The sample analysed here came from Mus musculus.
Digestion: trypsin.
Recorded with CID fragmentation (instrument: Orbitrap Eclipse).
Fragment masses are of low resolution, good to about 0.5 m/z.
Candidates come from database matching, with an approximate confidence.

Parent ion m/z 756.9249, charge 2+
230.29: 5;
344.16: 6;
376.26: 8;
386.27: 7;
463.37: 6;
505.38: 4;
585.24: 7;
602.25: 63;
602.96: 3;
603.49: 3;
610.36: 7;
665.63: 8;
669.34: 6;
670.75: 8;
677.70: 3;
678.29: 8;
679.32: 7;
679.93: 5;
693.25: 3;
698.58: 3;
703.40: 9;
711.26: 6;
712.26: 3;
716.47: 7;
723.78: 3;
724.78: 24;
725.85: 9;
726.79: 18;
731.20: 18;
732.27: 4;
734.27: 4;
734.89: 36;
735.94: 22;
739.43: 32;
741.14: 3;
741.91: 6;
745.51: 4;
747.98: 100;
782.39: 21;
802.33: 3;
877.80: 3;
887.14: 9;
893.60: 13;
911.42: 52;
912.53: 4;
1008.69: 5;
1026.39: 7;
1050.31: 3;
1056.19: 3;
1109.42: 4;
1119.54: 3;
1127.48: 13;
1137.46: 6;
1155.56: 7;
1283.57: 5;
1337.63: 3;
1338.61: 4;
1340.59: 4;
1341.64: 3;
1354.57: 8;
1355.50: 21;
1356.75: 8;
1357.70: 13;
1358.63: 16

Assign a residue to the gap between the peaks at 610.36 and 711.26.
The gap amounts to 100.90; the matching residue is threonine (T) at residue mass 101.05.

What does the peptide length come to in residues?
It has 9 residues.

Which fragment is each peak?
y1 +K(tmt) at 376.26, y2 +S at 463.37, y3 +F at 610.36, y4 +T at 711.26, y5 +A at 782.39, y6 +E at 911.42, y7 +D at 1026.39, y8 +T at 1127.48, b1 +(tmt)-R at 386.27, b3 +TD at 602.25, b4 +E at 731.20, b5 +A at 802.33, b8 +TFS at 1137.46, y4-18 at 693.25, b3-17 at 585.24, b8-18 at 1119.54, a4 at 703.40, precursor-18(2+) at 747.98, y4 iso1 at 712.26, b4 iso1 at 732.27, y6 iso1 at 912.53

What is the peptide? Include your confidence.
(tmt)-RTDEATFSK(tmt)
Confidence: 0.99

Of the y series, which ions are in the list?
y1, y2, y3, y4, y5, y6, y7 and y8.